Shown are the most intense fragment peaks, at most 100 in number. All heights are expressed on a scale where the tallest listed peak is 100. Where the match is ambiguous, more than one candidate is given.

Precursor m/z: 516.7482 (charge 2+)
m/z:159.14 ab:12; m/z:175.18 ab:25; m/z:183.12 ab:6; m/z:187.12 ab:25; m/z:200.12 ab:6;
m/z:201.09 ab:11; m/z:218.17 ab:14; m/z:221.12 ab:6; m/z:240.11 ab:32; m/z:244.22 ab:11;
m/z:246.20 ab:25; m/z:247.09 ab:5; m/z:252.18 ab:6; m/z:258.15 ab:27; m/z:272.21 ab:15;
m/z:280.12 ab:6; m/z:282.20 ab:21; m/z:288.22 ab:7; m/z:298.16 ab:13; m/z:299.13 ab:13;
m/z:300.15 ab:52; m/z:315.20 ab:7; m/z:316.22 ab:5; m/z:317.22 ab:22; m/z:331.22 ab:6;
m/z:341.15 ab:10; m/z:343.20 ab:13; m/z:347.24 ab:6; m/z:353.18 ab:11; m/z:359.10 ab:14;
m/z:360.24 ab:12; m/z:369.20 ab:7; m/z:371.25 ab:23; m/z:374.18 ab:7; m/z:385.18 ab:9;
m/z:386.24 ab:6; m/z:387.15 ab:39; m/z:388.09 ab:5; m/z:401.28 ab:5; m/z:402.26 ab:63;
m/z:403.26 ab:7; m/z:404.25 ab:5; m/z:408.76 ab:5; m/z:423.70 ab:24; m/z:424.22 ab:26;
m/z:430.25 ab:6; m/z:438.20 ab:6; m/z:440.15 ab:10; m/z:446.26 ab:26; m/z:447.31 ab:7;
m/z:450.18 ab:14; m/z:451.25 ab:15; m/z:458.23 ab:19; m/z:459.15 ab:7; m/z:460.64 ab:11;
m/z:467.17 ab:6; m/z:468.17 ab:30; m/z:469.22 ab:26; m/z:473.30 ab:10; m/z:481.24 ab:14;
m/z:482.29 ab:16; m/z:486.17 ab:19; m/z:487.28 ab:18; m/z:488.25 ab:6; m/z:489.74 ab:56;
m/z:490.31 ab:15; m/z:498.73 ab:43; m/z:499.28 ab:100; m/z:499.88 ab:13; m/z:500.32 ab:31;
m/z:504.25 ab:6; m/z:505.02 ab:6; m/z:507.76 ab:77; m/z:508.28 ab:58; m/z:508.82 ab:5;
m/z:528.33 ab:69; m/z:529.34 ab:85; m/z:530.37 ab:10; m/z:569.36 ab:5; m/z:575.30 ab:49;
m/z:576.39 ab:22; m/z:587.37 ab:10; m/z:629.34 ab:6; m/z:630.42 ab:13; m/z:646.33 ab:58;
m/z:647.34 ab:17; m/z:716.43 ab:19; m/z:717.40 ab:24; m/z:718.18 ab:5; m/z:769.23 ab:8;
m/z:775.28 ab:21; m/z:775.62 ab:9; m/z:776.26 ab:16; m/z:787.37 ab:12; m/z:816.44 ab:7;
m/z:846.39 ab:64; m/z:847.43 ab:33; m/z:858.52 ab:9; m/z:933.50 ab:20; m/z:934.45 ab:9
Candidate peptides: {"VSAEAEEAAR": "99%"}
PTMs: none
Chemical formula: C41H69N13O18
Theoretical neutral mass: 1031.4884 Da
Explained intensity: 42%
Bonds covered: 9 of 9
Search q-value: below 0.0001
Species: Prymnesium parvum
Observed mass: 1031.482 Da
Assignments:
507.76,precursor-H2O 2+
846.39,y8
646.33,y6
300.15,y3-NH3
575.30,y5
387.15,b4
847.43,y8 13C
240.11,b3-H2O
258.15,b3
446.26,y4
187.12,b2
175.18,y1
246.20,y2
423.70,y8 2+
317.22,y3
576.39,y5 13C
775.28,y7
933.50,y9
458.23,b5
716.43,b7
647.34,y6 13C
787.37,b8
159.14,a2
440.15,b5-H2O
587.37,b6
858.52,b9
934.45,y9 13C
447.31,y4 13C
288.22,y5 2+
369.20,b4-H2O
459.15,b5 13C
430.25,a5
629.34,y6-NH3
569.36,b6-H2O
388.09,b4 13C

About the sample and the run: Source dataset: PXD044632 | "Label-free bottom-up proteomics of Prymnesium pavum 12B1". Sample organism: Prymnesium parvum. Sample details: strain: 12B1; material: lyophilized cell pellet; extract: tryptic peptides (urea/SDS lysate). Proteolysis: trypsin. Instrument used: Orbitrap Fusion. Fragmentation used: CID. Fragment tolerance: 0.5 m/z.